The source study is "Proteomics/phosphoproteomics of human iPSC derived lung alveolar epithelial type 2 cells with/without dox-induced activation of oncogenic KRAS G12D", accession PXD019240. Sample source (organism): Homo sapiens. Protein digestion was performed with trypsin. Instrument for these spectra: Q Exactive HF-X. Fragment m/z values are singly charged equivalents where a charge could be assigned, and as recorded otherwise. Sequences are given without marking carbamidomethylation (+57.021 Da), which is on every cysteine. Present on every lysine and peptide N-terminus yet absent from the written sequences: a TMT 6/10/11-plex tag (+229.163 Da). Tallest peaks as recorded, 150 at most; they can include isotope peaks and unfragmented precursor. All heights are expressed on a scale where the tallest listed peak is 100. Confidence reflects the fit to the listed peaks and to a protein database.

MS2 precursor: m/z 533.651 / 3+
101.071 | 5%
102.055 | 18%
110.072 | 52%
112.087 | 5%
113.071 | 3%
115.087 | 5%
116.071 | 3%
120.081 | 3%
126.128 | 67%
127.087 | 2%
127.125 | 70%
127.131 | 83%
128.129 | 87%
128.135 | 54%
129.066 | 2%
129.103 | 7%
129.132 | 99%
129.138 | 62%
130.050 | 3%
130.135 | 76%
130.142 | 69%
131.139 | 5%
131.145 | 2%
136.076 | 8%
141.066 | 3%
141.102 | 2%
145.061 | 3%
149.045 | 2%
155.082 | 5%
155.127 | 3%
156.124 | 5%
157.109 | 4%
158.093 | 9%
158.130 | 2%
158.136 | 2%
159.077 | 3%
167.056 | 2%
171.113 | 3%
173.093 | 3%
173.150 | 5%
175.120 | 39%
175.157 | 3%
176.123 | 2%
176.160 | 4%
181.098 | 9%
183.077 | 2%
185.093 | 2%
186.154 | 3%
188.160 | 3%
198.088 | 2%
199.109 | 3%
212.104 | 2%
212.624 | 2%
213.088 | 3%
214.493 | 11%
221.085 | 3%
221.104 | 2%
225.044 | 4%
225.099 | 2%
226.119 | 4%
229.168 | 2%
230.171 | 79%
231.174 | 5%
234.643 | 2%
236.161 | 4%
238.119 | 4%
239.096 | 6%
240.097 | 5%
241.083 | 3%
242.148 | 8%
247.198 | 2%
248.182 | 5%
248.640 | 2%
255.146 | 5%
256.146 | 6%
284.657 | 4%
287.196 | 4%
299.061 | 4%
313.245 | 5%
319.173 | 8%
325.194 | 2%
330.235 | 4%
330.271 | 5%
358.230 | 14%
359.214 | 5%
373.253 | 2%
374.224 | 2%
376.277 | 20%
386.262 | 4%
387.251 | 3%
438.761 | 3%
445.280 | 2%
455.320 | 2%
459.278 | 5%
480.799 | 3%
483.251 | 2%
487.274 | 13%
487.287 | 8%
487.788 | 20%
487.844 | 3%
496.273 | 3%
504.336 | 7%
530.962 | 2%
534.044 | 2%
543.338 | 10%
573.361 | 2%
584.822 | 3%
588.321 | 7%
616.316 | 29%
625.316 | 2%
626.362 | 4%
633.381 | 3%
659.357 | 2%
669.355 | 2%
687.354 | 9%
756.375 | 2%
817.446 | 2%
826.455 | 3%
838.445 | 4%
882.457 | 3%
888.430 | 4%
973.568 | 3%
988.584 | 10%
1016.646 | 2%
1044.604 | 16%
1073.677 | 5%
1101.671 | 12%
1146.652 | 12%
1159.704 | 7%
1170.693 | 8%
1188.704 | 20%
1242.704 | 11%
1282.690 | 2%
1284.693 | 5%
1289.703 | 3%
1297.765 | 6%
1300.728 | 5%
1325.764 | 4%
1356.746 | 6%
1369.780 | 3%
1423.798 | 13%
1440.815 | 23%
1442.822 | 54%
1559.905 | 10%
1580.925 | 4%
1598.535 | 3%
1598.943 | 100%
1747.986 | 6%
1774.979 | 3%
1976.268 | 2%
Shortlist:
1. GKEGSALSHVR | 99%
Modified residues: only the fixed ones; Intensity explained: 63%; Protein: Protein LSM12 (LSM12, Q3MHD2); Protein positions: 153-163; Organism: Homo sapiens
Peak annotations:
102.055 immonium E
110.072 immonium H
112.087 immonium R-17
126.128 tag reporter
127.125 tag reporter
127.131 tag reporter
128.129 tag reporter
128.135 tag reporter
129.132 tag reporter
129.138 tag reporter
130.135 tag reporter
130.142 tag reporter
131.139 tag reporter
131.145 tag reporter
157.109 y1-18
158.093 y1-17
175.120 y1
176.123 y1 iso1
230.171 tag ion
231.174 tag ion iso1
287.196 b1
319.173 y9^3
387.251 b3^2
459.278 b5^2
826.455 y8
988.584 b6
1073.677 a7
1101.671 b7
1170.693 b8-18
1188.704 b8
1297.765 a9
1325.764 b9
1598.943 p